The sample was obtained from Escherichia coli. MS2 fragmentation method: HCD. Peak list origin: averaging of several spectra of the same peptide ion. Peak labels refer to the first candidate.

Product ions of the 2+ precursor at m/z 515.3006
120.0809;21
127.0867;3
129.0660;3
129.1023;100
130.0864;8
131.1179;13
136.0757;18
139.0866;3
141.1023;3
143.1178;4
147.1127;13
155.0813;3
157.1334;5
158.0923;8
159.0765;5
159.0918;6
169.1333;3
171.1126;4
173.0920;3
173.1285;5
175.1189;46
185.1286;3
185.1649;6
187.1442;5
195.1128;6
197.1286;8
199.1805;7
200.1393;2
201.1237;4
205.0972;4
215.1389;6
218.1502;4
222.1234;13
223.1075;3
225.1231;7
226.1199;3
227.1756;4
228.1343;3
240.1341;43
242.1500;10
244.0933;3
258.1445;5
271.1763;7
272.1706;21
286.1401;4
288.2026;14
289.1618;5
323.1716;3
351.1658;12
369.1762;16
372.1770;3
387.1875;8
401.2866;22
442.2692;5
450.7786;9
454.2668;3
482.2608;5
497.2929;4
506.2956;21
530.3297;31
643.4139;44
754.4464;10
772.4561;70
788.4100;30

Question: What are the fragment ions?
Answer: {"y1": 175.1189, "y2": 288.2026, "y3": 401.2866, "y4": 530.3297, "y5": 643.4139, "y6": 772.4561, "y7++": 450.7786, "b2": 258.1445, "b3": 387.1875, "y1-NH3": 158.0923, "y2-NH3": 271.1763, "y6-H2O": 754.4464, "y7-NH3++": 442.2692, "b2-H2O": 240.1341, "b3-H2O": 369.1762, "b4-H2O": 482.2608, "precursor-H2O++": 506.2956, "internal-LI-CO": 199.1805, "internal-LI": 227.1756, "internal-ELE": 372.1770}

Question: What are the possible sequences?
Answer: EKELELIR
Confidence: 0.99

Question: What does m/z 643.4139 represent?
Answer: m/z 643.4139 represents y5, namely the last 5 residues (LELIR), charge 1+.

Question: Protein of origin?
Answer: CDP-diacylglycerol--serine O-phosphatidyltransferase PssA (pssA, P23830), residues 402 to 409.

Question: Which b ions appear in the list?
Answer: b2 and b3.